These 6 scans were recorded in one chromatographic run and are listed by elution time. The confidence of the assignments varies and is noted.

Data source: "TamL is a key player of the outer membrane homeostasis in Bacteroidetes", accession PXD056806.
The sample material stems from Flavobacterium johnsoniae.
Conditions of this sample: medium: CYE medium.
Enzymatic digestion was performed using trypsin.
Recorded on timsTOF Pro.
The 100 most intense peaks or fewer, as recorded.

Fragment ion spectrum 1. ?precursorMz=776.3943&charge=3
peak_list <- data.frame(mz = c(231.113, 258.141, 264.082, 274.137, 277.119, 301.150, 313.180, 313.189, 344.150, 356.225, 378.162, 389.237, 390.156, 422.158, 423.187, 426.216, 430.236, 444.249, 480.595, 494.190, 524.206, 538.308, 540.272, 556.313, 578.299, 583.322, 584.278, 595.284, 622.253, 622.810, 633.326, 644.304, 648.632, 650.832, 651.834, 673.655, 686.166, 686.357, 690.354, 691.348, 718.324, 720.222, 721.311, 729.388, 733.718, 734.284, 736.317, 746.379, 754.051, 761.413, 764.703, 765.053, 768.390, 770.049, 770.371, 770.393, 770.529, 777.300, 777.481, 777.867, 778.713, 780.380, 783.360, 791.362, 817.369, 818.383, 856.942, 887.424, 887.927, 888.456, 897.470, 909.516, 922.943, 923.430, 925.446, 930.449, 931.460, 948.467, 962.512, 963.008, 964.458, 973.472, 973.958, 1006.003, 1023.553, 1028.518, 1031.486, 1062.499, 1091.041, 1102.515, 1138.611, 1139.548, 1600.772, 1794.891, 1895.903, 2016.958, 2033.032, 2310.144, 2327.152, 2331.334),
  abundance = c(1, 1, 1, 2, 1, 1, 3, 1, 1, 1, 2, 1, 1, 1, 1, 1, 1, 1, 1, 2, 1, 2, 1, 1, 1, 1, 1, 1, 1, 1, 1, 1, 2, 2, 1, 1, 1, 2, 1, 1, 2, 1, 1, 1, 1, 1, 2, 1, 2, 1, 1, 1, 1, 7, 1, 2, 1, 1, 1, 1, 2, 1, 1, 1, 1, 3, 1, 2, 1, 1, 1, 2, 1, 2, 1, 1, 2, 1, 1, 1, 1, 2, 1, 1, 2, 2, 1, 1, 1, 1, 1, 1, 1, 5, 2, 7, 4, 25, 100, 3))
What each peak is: 389.237 (y3 +LEK), 909.516 (y7), 1023.553 (y8 +N), 633.326 (y10^2+ +QN), 690.354 (y11^2+ +N), 897.470 (y15^2+), 277.119 (b2 +EF), 736.317 (b6), 948.467 (b8 +VI), 1062.499 (b9 +N), 791.362 (b13^2+), 1091.041 (b18^2+), 258.141 (y2-H2O), 888.456 (y15-H2O^2+), 2033.032 (y17-H2O), 817.369 (b7-H2O), 930.449 (b8-H2O), 931.460 (b8-NH3), 644.304 (b11-NH3^2+), 378.162 (a3), 770.371 (prec-H2O^3+), 2327.152 (prec)
Matches:
- EFEKDSVINQNNYTQKLEK, very likely, 90%
Order taken from the database: E1-F2, E3-K4, D5-S6, V7-I8, Q10-N11, T14-K16, L17-E18

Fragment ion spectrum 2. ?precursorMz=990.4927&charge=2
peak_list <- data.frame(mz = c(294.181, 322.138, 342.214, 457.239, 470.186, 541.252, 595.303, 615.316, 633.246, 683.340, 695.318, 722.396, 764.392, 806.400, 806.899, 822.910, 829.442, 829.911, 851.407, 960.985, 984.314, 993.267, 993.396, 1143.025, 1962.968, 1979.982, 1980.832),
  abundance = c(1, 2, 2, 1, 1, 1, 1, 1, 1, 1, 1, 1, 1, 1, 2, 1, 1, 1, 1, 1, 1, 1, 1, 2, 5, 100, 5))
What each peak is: 294.181 (y2 +FK), 615.316 (y5 +SAY), 829.442 (y7 +TL), 457.239 (b5), 722.396 (b7 +HK), 683.340 (b13^2+), 1979.982 (prec)
Matches:
- GQAISHKEDNATLSAYFK, toss-up, 60%

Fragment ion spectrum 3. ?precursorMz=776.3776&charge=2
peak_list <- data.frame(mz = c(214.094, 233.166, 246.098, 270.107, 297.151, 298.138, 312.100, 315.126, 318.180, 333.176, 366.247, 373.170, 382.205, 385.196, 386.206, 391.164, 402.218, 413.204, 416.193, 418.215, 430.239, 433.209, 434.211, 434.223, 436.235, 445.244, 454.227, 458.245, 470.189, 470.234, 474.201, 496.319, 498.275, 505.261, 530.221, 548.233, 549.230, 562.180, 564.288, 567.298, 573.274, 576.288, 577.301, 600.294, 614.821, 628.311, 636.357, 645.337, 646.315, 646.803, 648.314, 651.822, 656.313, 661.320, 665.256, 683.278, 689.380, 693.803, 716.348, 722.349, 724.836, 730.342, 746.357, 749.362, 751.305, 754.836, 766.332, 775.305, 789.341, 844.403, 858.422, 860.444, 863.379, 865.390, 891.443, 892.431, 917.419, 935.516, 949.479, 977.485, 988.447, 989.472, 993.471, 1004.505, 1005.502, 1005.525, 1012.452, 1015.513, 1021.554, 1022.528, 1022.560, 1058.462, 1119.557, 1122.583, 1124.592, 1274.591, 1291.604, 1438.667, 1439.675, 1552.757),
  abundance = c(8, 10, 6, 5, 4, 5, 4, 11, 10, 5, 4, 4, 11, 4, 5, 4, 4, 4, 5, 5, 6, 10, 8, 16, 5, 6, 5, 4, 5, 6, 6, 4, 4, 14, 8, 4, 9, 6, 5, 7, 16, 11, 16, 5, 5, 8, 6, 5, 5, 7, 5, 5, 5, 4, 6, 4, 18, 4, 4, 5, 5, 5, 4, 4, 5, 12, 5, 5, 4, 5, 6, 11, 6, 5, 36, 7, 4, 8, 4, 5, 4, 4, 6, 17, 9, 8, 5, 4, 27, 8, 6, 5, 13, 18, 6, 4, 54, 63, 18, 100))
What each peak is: 333.176 (y3 +ADK), 434.223 (y4 +T), 505.261 (y5 +A), 576.288 (y6 +A), 689.380 (y7 +L), 891.443 (y9 +DS), 1119.557 (y11 +DL), 1291.604 (y13 +GD), 646.315 (y13^2+), 1438.667 (y14 +F), 318.180 (b3 +IFG), 433.209 (b4 +D), 548.233 (b5 +D), 661.320 (b6 +L), 863.379 (b8 +DS), 1274.591 (y13-NH3), 530.221 (b5-H2O), 233.166 (a2), 1439.675 (y14 isotope)
Matches:
- IFGDDLDSLAATADK, near certain, 98%
Order taken from the database: D7-S8, A13-K15

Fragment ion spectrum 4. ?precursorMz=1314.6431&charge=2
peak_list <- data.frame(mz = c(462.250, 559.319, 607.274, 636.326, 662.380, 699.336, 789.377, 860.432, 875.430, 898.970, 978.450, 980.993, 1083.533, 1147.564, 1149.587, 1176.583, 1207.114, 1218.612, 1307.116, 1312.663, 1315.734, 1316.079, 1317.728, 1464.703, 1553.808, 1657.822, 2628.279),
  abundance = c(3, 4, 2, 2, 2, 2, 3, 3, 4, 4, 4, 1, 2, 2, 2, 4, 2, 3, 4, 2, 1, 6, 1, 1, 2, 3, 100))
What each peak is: 462.250 (y4), 662.380 (y6 +VT), 1149.587 (y11), 1312.663 (y12 +Y), 1553.808 (y14 +QI), 978.450 (b9), 2628.279 (prec)
Matches:
- ATMAFINNDPQIYDATSIVTSLDK, very likely, 90%
Order taken from the database: A1-D9, Q11-I12, D14-I18, V19-T20, S21-K24

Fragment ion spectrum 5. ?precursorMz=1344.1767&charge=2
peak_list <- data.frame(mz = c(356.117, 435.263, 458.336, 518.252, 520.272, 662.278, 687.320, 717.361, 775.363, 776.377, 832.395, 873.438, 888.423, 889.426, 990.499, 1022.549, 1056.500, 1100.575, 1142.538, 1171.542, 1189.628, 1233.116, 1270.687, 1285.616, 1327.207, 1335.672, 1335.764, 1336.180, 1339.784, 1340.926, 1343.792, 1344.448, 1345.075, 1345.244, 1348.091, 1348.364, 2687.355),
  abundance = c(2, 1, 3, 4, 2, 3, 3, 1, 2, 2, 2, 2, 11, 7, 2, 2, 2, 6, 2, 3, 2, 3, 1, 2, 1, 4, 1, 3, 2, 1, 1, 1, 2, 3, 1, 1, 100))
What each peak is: 518.252 (y4), 717.361 (y6 +AQ), 888.423 (y8 +GN), 1100.575 (y10 +IV), 662.278 (b7), 775.363 (b8 +I), 1056.500 (b11-NH3), 1335.672 (prec-NH3^2+), 2687.355 (prec), 889.426 (y8 isotope), 1336.180 (prec-NH3^2+ isotope)
Matches:
- AVMSASDILGQNPFGVIVGNAQLDDR, toss-up, 60%

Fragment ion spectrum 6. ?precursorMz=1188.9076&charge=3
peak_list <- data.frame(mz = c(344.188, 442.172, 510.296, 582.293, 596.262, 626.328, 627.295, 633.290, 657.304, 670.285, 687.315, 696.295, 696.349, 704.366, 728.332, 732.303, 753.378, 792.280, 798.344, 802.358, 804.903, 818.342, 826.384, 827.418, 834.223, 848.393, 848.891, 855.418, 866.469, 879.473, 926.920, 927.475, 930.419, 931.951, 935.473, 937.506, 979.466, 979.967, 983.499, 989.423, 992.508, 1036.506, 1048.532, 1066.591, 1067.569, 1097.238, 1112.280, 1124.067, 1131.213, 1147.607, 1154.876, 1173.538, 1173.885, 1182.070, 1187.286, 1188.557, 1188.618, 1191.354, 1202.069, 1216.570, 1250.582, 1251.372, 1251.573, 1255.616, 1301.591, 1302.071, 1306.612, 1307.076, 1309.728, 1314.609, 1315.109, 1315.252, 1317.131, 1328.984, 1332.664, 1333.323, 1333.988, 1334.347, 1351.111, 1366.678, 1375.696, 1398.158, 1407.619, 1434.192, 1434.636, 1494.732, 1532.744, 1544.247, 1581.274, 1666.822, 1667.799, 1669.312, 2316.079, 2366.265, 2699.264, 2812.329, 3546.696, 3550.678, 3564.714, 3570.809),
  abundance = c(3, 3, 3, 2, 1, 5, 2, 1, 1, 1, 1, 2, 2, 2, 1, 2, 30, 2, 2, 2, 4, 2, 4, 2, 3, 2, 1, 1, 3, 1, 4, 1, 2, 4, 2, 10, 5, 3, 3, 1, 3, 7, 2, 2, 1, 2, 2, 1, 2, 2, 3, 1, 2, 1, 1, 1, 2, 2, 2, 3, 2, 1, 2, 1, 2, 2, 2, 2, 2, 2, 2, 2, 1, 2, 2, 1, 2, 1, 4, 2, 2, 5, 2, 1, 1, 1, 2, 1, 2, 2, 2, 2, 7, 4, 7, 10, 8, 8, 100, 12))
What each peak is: 510.296 (y4), 696.349 (y6 +AD), 753.378 (y7 +G), 866.469 (y8 +I), 937.506 (y9 +A), 1494.732 (y14), 935.473 (y17^2+ +YVI), 1182.070 (y21^2+), 687.315 (b7), 818.342 (b8 +M), 848.393 (b16^2+), 979.466 (b18^2+ +YV), 1250.582 (b23^2+), 1314.609 (b24^2+ +Q), 2699.264 (b25 +A), 2812.329 (b26 +I), 1048.532 (y10-NH3), 983.499 (y18-NH3^2+), 670.285 (b7-NH3), 1398.158 (b26-NH3^2+), 3564.714 (prec), 848.891 (b16^2+ isotope), 979.967 (b18^2+ isotope), 1315.109 (b24^2+ isotope)
Matches:
- AANMDAIMEIAAEHNLYVIEDNAQAIGADYISK, very likely, 90%
Order taken from the database: A1-I7, E9-A12, E13-L16, Y17-V18, E20-A23, A28-D29, Y30-K33